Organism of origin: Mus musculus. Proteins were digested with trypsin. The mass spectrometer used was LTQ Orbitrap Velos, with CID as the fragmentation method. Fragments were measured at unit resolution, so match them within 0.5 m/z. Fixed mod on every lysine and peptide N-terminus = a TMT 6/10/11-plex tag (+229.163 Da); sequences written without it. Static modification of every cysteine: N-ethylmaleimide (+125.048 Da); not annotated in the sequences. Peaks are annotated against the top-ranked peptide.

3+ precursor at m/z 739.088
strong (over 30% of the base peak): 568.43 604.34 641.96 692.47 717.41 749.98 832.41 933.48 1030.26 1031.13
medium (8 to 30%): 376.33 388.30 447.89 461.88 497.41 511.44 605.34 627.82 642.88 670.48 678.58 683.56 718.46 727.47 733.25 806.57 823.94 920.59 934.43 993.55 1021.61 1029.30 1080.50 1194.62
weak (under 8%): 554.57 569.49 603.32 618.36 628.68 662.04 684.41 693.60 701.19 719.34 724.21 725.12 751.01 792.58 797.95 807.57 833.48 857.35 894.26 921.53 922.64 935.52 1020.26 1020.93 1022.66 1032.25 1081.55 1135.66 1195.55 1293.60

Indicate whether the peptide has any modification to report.
Nope.

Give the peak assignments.
mz,ion
376.33,y1
388.30,b3++
461.88,b4++
511.44,b5++
568.43,b6++
604.34,y2
605.34,y2 isotope
641.96,b7++
670.48,b2-H2O
683.56,b8-H2O++
692.47,b8++
717.41,y3
718.46,y3 isotope
733.25,prec-H2O+++
749.98,b9++
806.57,b10++
832.41,y4
833.48,y4 isotope
920.59,b11++
922.64,b4
933.48,y5
934.43,y5 isotope
1021.61,b5
1022.66,b5 isotope
1080.50,y6
1081.55,y6 isotope
1135.66,b6
1194.62,y7
1195.55,y7 isotope
1293.60,y8

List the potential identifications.
#1 KTSFVNFTDICK (firm, 99%)